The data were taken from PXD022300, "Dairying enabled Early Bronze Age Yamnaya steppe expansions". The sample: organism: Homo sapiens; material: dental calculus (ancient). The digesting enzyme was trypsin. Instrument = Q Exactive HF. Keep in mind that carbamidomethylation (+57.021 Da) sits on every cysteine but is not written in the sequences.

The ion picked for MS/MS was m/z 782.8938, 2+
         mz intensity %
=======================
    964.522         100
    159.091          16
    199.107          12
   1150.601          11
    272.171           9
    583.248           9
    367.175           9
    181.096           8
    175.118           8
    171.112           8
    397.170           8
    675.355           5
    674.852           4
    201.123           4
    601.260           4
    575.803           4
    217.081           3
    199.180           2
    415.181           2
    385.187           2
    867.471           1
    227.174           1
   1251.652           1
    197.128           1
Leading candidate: TDPTWPTTFFVPR (99%)
Mods: none; Calculated mass: 1563.7722 Da; Mass error: +0.6 ppm; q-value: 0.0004; Neutral mass: 1563.773 Da; Order taken from the database: T1-D2, T7-V11
Fragment annotation: 175.118 is y1, 272.171 is y2, 867.471 is y7, 964.522 is y8, 1150.601 is y9, 575.803 is y9²⁺, 1251.652 is y10, 674.852 is y11²⁺, 217.081 is b2, 415.181 is b4, 601.260 is b5, 397.170 is b4-H2O, 583.248 is b5-H2O, 171.112 is int. PT-CO, 181.096 is int. PT-H2O, 197.128 is int. VP, 199.107 is int. PT, 367.175 is int. PTW-H2O, 385.187 is int. PTW, 159.091 is imm(W), 675.355 is y11²⁺+i